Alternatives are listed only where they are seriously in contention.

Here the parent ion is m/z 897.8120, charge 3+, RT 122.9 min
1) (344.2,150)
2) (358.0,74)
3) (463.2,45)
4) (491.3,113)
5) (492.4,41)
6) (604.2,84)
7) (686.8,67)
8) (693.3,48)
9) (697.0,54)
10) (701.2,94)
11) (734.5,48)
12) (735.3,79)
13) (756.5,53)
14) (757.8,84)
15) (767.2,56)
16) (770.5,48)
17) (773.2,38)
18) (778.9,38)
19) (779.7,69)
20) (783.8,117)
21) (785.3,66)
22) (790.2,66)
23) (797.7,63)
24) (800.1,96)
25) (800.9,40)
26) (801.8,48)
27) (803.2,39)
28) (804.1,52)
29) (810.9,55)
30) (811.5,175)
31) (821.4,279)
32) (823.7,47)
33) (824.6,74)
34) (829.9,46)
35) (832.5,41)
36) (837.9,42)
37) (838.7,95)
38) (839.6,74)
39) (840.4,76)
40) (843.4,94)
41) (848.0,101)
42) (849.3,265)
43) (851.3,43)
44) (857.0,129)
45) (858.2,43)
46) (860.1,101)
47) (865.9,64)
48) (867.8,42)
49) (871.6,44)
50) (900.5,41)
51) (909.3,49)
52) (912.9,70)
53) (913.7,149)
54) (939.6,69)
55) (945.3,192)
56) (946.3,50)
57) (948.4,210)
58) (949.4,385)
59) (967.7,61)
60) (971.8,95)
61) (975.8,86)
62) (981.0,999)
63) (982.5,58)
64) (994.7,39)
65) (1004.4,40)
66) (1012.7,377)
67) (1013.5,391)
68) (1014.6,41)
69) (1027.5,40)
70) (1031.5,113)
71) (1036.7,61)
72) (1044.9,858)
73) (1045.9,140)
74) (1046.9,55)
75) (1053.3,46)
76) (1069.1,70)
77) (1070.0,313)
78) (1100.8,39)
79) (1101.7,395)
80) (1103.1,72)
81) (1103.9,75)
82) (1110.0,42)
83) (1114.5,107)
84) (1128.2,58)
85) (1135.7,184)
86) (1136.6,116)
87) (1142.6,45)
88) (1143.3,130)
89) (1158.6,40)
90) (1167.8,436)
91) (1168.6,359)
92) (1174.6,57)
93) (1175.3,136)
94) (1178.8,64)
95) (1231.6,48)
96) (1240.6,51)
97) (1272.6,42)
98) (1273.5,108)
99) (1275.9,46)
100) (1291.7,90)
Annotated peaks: 756.5 y6; 843.4 y7; 900.5 y8; 1031.5 y9; 1291.7 y11; 824.6 y14^2; 945.3 y16^2; 981.0 y17^2; 1044.9 y18^2; 783.8 y20^3; 821.4 y21^3; 344.2 b3; 491.3 b4; 604.2 b5; 701.2 b12^2; 757.8 b13^2; 1167.8 b20^2; 971.8 y17-18^2; 492.4 b4+i
Possible sequences:
1) DDLFIKAIQRTVLM(ox)MGSRIEPIE (0.95)
Modified residues: oxidation on M14
Monoisotopic mass: 2690.4135 Da
Precursor mass error: +0.2 ppm
Matched intensity: 34%
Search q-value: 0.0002
Source protein: Elongation factor 2 (eft201, O14460)
Residues whose order the peaks leave open: I8-Q9, R10-V12, R18-E20, P21-E23

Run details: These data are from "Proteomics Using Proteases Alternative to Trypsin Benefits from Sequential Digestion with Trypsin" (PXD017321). The sample was obtained from Schizosaccharomyces pombe OY26. Experimental condition: strain: oy26; material: whole cell lysate; extract: in-gel digest with AspN. The proteins were cleaved with Asp-N. Acquisition: CID on LTQ Orbitrap Elite. Fragment m/z values are accurate only to about 0.5.